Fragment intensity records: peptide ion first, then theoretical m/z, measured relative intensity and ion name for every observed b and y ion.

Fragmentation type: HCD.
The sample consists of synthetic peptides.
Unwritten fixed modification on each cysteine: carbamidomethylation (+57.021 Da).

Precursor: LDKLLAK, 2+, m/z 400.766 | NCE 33
147.113 549 y1
218.150 440 y2
229.118 160 b2
286.710 70 y5 2+
331.234 460 y3
344.224 140 y6 2+
357.213 300 b3
444.318 460 y4
470.297 440 b4
572.413 529 y5
583.381 70 b5
654.419 50 b6
687.440 999 y6

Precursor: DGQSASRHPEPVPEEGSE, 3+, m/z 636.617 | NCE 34
148.060 999 y1
173.056 40 b2
235.092 500 y2
292.114 80 y3
301.114 50 b3
388.146 30 b4
420.191 50 b8 2+
421.157 30 y4
459.183 10 b5
468.718 20 b9 2+
533.239 500 b10 2+
581.765 300 b11 2+
631.300 989 b12 2+
647.252 50 y6
679.826 30 b13 2+
702.317 90 b7
744.347 360 b14 2+
808.869 100 b15 2+
837.379 110 b16 2+
839.375 240 b8
880.895 20 b17 2+
1065.471 160 b10
1261.592 110 b12

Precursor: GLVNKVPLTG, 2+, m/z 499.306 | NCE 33
171.113 490 b2
177.087 999 y2
270.181 150 b3
290.171 50 y3
306.197 20 b6 2+
354.724 240 b7 2+
384.224 90 b4
387.224 839 y4
411.266 30 b8 2+
414.253 30 y8 2+
461.790 20 b9 2+
486.292 120 y5
512.319 180 b5
611.388 899 b6
614.387 130 y6
708.440 80 b7
728.430 280 y7
821.524 370 b8
827.499 110 y8

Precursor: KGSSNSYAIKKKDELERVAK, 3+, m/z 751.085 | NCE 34
147.113 204 y1
186.124 114 b2
218.150 114 y2
273.156 45 b3
317.218 45 y3
473.319 182 y4
544.309 204 y9 2+
561.263 91 b6
582.822 204 b11 2+
602.362 114 y5
608.356 386 y10 2+
646.870 204 b12 2+
672.404 204 y11 2+
704.383 114 b13 2+
715.446 159 y6
724.326 136 b7
764.464 91 y13 2+
768.904 91 b14 2+
795.363 386 b8
825.446 68 b15 2+
845.996 114 y14 2+
889.512 159 y15 2+
908.447 454 b9
946.534 68 y16 2+
959.516 999 y8
990.050 204 y17 2+
1033.566 204 y18 2+
1036.542 204 b10
1053.071 136 b19 2+
1062.076 750 y19 2+
1087.611 885 y9
1164.637 114 b11
1215.706 545 y10
1343.801 227 y11
1456.885 68 y12
1527.922 68 y13

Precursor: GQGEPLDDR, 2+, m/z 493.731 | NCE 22
175.119 20 y1
186.087 450 b2
243.109 80 b3
290.146 60 y2
308.158 50 y5 2+
372.151 270 b4
405.173 30 y3
465.220 20 y8 2+
518.257 20 y4
615.310 999 y5
697.315 10 b7
744.352 60 y6
801.374 709 y7

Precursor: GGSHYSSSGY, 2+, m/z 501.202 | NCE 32
182.081 999 y1
239.103 470 y2
326.135 40 y3
339.141 180 b4
502.204 240 b5
589.237 170 b6
676.269 80 b7
763.301 70 b8
820.322 150 b9

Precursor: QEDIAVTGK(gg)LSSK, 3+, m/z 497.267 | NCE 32
147.113 90 y1
234.145 130 y2
258.108 50 b2
321.177 240 y3
338.703 90 y5 2+
367.214 60 y6 2+
373.135 130 b3
417.738 270 y7 2+
434.261 310 y4
467.272 30 y8 2+
486.219 120 b4
502.790 30 y9 2+
557.257 300 b5
656.325 70 b6
676.399 200 y5
733.420 699 y6
834.468 999 y7
933.536 120 y8
1004.573 70 y9

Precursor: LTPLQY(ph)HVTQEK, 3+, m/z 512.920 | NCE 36
147.113 460 y1
215.139 729 b2
276.155 350 y2
312.192 30 b3
371.198 40 y6 2+
404.214 140 y3
492.713 250 y7 2+
505.262 879 y4
556.742 330 y8 2+
604.330 400 y5
613.284 999 y9 2+
661.811 869 y10 2+
741.389 400 y6
984.419 480 y7
1112.477 190 y8
1225.561 190 y9